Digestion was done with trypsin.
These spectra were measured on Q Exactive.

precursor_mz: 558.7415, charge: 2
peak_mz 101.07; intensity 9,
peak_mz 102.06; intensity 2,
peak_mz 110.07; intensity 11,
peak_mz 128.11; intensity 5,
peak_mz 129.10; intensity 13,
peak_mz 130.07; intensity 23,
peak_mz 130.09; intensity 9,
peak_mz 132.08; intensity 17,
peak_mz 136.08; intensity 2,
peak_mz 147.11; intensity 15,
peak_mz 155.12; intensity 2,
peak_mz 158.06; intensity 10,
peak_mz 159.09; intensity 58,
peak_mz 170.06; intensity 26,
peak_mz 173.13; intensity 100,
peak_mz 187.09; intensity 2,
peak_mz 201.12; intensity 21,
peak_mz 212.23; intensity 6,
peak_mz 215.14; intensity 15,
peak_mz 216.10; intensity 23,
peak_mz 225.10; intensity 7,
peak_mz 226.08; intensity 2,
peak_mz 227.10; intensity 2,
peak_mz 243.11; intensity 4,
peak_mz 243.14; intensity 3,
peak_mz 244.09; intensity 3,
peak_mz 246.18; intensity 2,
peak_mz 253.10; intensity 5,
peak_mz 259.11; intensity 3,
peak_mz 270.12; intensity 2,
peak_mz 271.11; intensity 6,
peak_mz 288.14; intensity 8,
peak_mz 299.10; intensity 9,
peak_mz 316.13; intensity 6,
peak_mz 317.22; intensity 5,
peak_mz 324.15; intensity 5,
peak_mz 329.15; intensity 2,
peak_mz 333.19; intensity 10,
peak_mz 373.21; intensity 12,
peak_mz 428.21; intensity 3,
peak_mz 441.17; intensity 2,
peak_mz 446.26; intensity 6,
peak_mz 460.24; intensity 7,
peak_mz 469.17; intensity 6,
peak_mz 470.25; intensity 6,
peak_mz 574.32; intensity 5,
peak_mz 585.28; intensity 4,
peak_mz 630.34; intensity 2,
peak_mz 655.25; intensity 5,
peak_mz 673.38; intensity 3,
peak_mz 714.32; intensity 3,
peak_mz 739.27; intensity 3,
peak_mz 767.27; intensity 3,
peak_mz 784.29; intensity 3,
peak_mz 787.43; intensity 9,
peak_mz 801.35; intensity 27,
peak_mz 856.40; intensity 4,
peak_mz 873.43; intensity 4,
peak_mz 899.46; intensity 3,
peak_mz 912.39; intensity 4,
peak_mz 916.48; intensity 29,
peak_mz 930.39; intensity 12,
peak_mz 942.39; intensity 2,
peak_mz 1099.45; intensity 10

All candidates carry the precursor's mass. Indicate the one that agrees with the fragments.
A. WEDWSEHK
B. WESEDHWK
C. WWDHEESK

(B)

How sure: confident
Fragment annotation:
* 102.06 = imm E
* 110.07 = imm H
* 129.10 = y1-H2O
* 130.09 = y1-NH3
* 147.11 = y1
* 159.09 = imm W
* 288.14 = a2
* 316.13 = b2
* 333.19 = y2
* 469.17 = internal SEDH
* 470.25 = y3
* 585.28 = y4
* 714.32 = y5
* 784.29 = b6
* 801.35 = y6
* 912.39 = y7-H2O
* 930.39 = y7